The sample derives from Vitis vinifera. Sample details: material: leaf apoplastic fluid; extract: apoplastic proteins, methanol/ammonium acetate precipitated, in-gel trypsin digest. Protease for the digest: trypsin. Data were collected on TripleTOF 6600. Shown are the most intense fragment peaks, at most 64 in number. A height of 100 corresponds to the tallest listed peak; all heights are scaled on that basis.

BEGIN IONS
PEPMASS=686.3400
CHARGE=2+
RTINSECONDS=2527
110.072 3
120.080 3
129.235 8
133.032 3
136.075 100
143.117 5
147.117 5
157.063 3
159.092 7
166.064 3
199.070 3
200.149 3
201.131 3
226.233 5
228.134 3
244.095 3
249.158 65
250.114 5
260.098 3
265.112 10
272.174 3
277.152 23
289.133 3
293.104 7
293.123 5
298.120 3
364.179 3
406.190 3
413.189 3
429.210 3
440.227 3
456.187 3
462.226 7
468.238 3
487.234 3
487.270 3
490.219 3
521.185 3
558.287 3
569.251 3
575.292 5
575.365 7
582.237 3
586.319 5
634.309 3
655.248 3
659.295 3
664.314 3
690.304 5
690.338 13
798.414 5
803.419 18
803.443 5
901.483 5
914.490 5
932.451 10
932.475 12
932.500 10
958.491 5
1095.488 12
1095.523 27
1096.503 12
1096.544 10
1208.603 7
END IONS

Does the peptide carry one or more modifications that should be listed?
None.

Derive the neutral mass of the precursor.
Using (m/z − 1.00728) × 2, the mass is 1370.665 Da.

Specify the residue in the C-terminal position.
Residue: lysine (K).

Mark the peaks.
462.226 = y_4 | 690.338 = y_6 +DL | 803.419 = y_7 +L | 932.475 = y_8 +E | 1095.523 = y_9 +Y | 1208.603 = y_10 +L | 277.152 = b_2 +YL | 569.251 = b_4 +YE | 558.287 = y_5-NH3 | 249.158 = a_2 | 406.190 = internal LYE | 429.210 = internal LSNN | 136.075 = Imm-Y | 1096.544 = y_9+i

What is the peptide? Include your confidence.
YLYELDLSNNK (prob. 0.99)

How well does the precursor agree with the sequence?
Referenced to the computed m/z of 686.3432, the error is -4.6 ppm.

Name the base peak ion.
m/z 136.075 = Imm-Y; the immonium ion of tyrosine.